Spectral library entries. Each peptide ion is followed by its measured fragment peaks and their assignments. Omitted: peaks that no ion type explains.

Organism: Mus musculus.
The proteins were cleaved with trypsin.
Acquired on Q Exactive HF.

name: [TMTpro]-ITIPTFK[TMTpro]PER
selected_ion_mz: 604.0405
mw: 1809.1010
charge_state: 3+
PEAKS
120.081 -> I=412 immonium F; 158.092 -> I=172 y1-NH3; 175.119 -> I=782 y1; 305.214 -> I=603 intact tag; 390.304 -> I=366 a1; 401.214 -> I=207 y3; 418.298 -> I=777 b1; 501.335 -> I=155 b2-H2O
519.346 -> I=429 b2; 589.847 -> I=269 y7(2+); 632.430 -> I=318 b3; 778.480 -> I=237 int. PTFK[TMTpro]; 1178.685 -> I=999 y7; 1291.765 -> I=71 y8; 1392.814 -> I=326 y9
//
Probability correct: 0.99

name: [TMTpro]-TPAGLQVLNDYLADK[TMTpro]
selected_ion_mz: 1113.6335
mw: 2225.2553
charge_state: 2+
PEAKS
136.076 -> I=52 immonium Y; 141.102 -> I=40 int. PA-CO; 169.097 -> I=59 int. PA; 226.118 -> I=119 int. PAG; 228.134 -> I=34 int. QV; 299.171 -> I=50 int. GLQ; 305.214 -> I=351 intact tag; 339.202 -> I=82 int. PAGL
343.161 -> I=32 int. LND; 378.267 -> I=237 a1; 393.140 -> I=38 int. NDY; 406.262 -> I=999 b1; 451.320 -> I=652 y1; 467.261 -> I=187 int. PAGLQ; 546.357 -> I=73 a3; 566.328 -> I=107 int. PAGLQV
566.347 -> I=214 y2; 574.352 -> I=164 b3; 631.373 -> I=218 b4; 637.384 -> I=347 y3; 716.463 -> I=90 a5; 744.457 -> I=194 b5; 750.468 -> I=168 y4; 844.522 -> I=43 a6
872.516 -> I=314 b6; 913.532 -> I=234 y5; 943.589 -> I=31 a7; 971.585 -> I=196 b7; 1028.558 -> I=110 y6; 1084.669 -> I=86 b8; 1142.601 -> I=131 y7; 1198.711 -> I=34 b9
1255.683 -> I=125 y8; 1313.739 -> I=83 b10; 1354.753 -> I=51 y9; 1476.802 -> I=42 b11; 1821.012 -> I=67 y14; 1822.011 -> I=86 y14 isotope
//
Probability correct: 0.99